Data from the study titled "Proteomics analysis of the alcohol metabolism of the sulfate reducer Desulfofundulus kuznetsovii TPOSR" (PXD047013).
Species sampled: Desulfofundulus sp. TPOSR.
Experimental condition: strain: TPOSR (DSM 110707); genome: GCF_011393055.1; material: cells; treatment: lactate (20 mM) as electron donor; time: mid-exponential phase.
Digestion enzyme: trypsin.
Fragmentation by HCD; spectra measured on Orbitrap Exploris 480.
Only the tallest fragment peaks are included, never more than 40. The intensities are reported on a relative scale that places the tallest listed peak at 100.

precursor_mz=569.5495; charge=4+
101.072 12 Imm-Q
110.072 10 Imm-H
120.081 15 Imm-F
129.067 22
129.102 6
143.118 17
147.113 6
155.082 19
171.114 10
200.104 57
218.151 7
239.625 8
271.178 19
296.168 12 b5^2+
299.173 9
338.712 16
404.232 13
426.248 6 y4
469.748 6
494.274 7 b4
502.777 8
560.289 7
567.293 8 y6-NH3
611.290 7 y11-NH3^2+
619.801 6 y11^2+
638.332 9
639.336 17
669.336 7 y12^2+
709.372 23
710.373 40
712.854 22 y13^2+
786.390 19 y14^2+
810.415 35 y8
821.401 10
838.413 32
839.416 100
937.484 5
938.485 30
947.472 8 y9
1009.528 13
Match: HKDLPLFSVQYHPEASPGPR
Confidence: fairly high
Other candidates: none in contention
Elemental formula: C104H155N29O29
Theoretical neutral mass: 2274.1546 Da
Mass error: +6.3 ppm
Matched intensity: 26%
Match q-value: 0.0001